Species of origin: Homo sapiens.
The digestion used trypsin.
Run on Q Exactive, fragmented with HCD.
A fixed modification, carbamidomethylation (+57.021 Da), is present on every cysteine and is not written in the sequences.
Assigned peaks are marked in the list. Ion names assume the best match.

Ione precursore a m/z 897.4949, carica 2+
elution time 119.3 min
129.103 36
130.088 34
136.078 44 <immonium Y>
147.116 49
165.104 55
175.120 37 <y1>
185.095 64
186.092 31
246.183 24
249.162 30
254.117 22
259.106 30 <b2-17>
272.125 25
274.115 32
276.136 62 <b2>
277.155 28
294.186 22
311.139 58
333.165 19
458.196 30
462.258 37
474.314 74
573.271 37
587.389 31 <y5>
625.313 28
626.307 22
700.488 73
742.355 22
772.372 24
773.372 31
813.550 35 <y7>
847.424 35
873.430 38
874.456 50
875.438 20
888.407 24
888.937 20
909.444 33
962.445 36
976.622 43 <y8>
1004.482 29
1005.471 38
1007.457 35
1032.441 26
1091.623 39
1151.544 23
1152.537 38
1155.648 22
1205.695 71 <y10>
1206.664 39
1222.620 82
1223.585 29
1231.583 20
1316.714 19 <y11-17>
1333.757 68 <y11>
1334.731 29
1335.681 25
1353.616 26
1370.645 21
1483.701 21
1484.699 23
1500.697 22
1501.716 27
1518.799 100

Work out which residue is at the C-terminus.
Arginine (R)

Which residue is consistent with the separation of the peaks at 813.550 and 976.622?
Gap 163.072: tyrosine (Y), residue mass 163.063.

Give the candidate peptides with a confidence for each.
#1 FQGQQNDYILLSLVR [0.99]